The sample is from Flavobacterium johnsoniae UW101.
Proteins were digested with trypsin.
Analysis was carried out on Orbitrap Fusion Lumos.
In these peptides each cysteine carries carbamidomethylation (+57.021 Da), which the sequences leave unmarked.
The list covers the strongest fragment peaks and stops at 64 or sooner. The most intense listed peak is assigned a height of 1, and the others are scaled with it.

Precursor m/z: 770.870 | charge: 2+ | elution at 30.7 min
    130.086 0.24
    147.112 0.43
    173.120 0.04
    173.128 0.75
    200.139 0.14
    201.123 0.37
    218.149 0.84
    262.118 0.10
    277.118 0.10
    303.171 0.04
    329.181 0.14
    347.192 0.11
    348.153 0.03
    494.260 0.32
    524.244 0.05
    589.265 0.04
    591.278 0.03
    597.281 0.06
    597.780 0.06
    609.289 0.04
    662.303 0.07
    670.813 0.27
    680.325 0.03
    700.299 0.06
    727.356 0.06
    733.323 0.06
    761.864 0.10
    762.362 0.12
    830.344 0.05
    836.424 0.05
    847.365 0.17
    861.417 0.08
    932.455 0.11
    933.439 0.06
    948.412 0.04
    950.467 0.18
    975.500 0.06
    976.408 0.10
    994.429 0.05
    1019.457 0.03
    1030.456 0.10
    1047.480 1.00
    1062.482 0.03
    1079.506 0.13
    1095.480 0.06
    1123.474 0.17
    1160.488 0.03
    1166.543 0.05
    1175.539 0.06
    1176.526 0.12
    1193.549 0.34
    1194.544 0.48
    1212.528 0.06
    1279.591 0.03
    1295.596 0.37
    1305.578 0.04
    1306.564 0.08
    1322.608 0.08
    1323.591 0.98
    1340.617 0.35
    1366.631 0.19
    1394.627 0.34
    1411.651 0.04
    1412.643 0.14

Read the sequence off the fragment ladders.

In neutral form, the 2+ precursor at m/z 770.870 has a mass of 1539.725 Da.

y ladder (C-terminus first), start = water + proton (19.018):
y1 147.112: +128.094 = K
y2 218.149: +71.037 = A
y3 347.192: +129.043 = E
y4 494.260: +147.068 = F
y5 609.289: +115.029 = D
y6 680.325: +71.036 = A
y7 836.424: +156.099 = R
y8 950.467: +114.043 = N
y9 1079.506: +129.039 = E
y10 1193.549: +114.043 = N
y11 1340.617: +147.068 = F
Delta mass, final y ion to intact peptide (MH+): 200.12 = a gap consistent with L/I + S, or T + V

b ladder, starting at 1.007 for a proton, read from the N-terminus:
b2 201.123: +200.116 = a gap consistent with L/I + S, or T + V
b 591.278: +390.155 = a gap, not read here
b 861.417: +270.139 = a gap consistent with N + R
b 932.455: +71.038 = A
b 1047.480: +115.025 = D
b 1194.544: +147.064 = F
b 1323.591: +129.047 = E
b 1394.627: +71.036 = A
Spacing between the final b ion and MH+ minus water: 128.10 = K

Together the steps give <gap 200.116>FNENRADFEAK, with each open stretch written as its mass.

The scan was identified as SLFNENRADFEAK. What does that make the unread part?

- SL: calculated 200.116, observed 200.116
Its calculated mass is 1539.732 Da, and the precursor gives 1539.725.

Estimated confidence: confident
Identified fragments: 130.09 is y(1)-NH3; 147.11 is y(1); 173.13 is a(2); 200.14 is y(2)-H2O; 201.12 is b(2); 218.15 is y(2); 262.12 is internal FN; 277.12 is internal FE; 329.18 is y(3)-H2O; 347.19 is y(3); 348.15 is internal FEA; 494.26 is y(4); 524.24 is b(9)^2+; 589.27 is b(10)-NH3^2+; 591.28 is b(5); 597.28 is y(10)^2+; 597.78 is b(10)^2+; 609.29 is y(5); 662.30 is b(11)^2+; 670.81 is y(11)^2+; 680.33 is y(6); 727.36 is y(12)^2+; 761.86 is precursor-H2O^2+; 762.36 is precursor-NH3^2+; 836.42 is y(7); 861.42 is b(7); 932.46 is b(8); 933.44 is y(8)-NH3; 950.47 is y(8); 1030.46 is b(9)-NH3; 1047.48 is b(9); 1062.48 is y(9)-NH3; 1079.51 is y(9); 1175.54 is y(10)-H2O; 1193.55 is y(10); 1194.54 is b(10); 1295.60 is a(11); 1305.58 is b(11)-H2O; 1306.56 is b(11)-NH3; 1322.61 is y(11)-H2O; 1323.59 is b(11); 1340.62 is y(11); 1366.63 is a(12); 1394.63 is b(12)